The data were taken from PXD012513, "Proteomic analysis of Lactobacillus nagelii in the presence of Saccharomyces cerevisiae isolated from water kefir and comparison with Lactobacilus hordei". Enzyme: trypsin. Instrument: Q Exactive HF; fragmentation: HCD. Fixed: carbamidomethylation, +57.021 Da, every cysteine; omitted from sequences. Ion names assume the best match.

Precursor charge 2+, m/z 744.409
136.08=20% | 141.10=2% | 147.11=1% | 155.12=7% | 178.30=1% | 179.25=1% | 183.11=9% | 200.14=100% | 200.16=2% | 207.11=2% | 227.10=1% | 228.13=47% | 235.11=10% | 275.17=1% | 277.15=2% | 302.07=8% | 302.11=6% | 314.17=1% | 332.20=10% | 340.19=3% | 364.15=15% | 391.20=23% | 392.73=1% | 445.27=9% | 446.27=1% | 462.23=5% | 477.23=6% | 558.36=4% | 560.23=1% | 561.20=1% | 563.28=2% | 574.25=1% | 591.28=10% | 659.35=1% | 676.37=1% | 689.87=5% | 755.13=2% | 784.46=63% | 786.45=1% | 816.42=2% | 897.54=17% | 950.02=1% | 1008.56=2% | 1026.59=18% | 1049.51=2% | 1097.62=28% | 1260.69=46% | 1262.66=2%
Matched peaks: {"immonium Y": 136.08, "y1": 147.11, "a2": 200.14, "int(YA-CO)": 207.11, "int(PE)": 227.10, "b2": 228.13, "int(YA)": 235.11, "y3": 275.17, "int(IY)": 277.15, "int(AEL)": 314.17, "y4": 332.20, "int(ELP)": 340.19, "int(YAE)": 364.15, "b3": 391.20, "y8²⁺": 392.73, "y5": 445.27, "b4": 462.23, "int(IYAE)": 477.23, "y6": 558.36, "a5": 563.28, "b5-NH3": 574.25, "b5": 591.28, "y8": 784.46, "y9": 897.54, "y10": 1026.59, "y11": 1097.62, "y12": 1260.69}
Proposed peptide: NIYAELPEIIGGAK (confident)
PTMs: none
Monoisotopic mass: 1486.8031 Da
Matched intensity: 88%
Protein's organism: Liquorilactobacillus hordei
Residues whose order the peaks leave open: N1-I2, P7-E8, G12-A13